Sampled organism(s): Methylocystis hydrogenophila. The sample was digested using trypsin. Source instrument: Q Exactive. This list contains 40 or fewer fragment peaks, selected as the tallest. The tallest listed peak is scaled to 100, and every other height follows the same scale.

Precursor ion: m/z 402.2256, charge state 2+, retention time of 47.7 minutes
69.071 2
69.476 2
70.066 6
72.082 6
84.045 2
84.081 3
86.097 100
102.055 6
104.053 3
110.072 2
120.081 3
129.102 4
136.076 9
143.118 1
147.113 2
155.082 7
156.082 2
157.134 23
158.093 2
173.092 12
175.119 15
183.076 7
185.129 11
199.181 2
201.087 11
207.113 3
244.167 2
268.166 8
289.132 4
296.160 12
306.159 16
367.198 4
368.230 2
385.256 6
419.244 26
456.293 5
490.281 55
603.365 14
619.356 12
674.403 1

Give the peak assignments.
ion	m/z
immonium E-18	84.045
immonium L/I	86.097
a1	102.055
immonium M	104.053
internal-AI-28	157.134
y1-17	158.093
a2	173.092
y1	175.119
b2-18	183.076
internal-AI	185.129
b2	201.087
y2-17	289.132
b3-18	296.160
y2	306.159
b4-18	367.198
y3	419.244
y4	490.281
y5	603.365
y6	674.403

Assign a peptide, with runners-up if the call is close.
EAIALMR
Posterior probability: 0.95